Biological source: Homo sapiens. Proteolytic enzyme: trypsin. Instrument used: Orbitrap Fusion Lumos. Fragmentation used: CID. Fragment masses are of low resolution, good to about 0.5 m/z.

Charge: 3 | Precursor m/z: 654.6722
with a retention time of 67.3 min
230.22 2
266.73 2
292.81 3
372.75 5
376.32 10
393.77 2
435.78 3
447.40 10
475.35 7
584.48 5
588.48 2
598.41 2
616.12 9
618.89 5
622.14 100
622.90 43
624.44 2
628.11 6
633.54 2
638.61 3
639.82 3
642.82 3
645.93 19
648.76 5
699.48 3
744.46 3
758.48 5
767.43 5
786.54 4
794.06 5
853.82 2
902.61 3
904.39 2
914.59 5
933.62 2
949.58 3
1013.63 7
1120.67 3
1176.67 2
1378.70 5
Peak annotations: 292.81 y3²⁺, 376.32 y1, 447.40 y2, 475.35 y6²⁺, 584.48 y3, 598.41 y8²⁺, 648.76 precursor-H2O³⁺, 699.48 y4, 758.48 b11²⁺, 767.43 b5, 786.54 y5, 794.06 b12²⁺, 914.59 b6, 949.58 y6, 1013.63 b7, 1176.67 b8, 1378.70 b10
Suggested sequence: (+229.16)-TYGSEFVYSDHAK(+229.16)
Certainty: high
Precursor mass error: +0.6 ppm; Cleavages seen: 8 of 12; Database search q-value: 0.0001; Protein match: DnaJ homolog subfamily C member 13 (DNAJC13, O75165); Observed mass: 1960.995 Da